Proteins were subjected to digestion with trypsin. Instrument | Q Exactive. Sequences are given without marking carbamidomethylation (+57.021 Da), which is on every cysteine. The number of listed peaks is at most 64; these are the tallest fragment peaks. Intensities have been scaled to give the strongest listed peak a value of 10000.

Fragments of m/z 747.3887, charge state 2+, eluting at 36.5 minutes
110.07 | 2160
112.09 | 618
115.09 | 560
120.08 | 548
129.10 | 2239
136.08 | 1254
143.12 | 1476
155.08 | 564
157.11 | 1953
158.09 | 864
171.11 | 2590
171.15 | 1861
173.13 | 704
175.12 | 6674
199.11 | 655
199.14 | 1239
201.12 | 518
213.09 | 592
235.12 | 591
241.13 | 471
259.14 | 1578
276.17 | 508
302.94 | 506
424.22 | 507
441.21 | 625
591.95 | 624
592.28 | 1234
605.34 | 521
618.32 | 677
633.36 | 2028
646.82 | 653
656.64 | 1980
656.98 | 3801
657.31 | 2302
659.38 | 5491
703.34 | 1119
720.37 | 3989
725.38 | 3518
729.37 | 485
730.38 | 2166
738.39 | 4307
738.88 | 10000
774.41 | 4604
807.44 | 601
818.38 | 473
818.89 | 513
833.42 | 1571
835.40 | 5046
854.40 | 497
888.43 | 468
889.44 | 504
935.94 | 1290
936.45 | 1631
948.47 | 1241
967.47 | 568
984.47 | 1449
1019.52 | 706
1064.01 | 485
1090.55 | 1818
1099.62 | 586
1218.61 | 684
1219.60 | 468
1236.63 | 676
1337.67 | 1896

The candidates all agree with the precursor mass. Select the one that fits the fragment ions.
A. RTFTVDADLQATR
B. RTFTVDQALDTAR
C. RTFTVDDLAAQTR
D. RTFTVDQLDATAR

Answer: C (RTFTVDDLAAQTR). Compare the matched b and y ions: 10 for A, 7 for B, 14 for C and 7 for D.

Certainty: 0.99
Annotated peaks:
175.12 → y1
276.17 → y2
659.38 → y6
774.41 → y7
889.44 → y8
1236.63 → y11
1337.67 → y12
605.34 → b5
720.37 → b6
835.40 → b7
948.47 → b8
1019.52 → b9
1090.55 → b10
1218.61 → b11
157.11 → y1-H2O
158.09 → y1-NH3
259.14 → y2-NH3
1219.60 → y11-NH3
241.13 → b2-NH3
703.34 → b6-NH3
818.38 → b7-NH3
738.39 → p-H2O^2
738.88 → p-NH3^2
173.13 → int. TV-CO
201.12 → int. TV
112.09 → immonium R-NH3
120.08 → immonium F